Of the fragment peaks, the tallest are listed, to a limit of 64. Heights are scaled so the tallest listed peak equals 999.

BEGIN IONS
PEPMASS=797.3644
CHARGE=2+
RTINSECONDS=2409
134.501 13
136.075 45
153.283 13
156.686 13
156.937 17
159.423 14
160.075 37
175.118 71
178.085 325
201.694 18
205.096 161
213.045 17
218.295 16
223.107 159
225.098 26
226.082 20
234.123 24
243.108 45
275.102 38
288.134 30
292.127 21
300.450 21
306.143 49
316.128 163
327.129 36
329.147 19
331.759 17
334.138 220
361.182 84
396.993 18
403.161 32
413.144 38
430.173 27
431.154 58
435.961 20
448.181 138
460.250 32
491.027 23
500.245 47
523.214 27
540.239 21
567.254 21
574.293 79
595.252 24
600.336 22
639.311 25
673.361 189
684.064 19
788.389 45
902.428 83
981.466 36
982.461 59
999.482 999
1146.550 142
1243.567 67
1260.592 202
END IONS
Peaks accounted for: Imm-Y 136.075, y1 175.118, a1 178.085, int(QN) 243.108, a2 306.143, b2-H2O 316.128, int(PND) 327.129, int(NDV) 329.147, b2 334.138, y3 361.182, b3-H2O 430.173, b3-NH3 431.154, b3 448.181, y4 460.250, y9(2+) 500.245, int(PNDVN) 540.239, a4 567.254, y5 574.293, b4 595.252, int(PNDVNV) 639.311, y6 673.361, y7 788.389, y8 902.428, y9-H2O 981.466, y9-NH3 982.461, y9 999.482, y10 1146.550, y11-NH3 1243.567, y11 1260.592
Proposed sequence: (+42.01)-YQNFPNDVNVGER
Match confidence: likely, 80%
Runners-up: none of these (unlikely, 20%)
Measured neutral mass: 1592.714 Da

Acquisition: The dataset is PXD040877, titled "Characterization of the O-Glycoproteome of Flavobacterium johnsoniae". Sampled organism(s): Flavobacterium johnsoniae UW101. Recorded for this sample: strain: UW101; extract: SDS-PAGE gel bands, trypsin digest. Protease for the digest: trypsin. The instrument in this experiment was Orbitrap Fusion Lumos.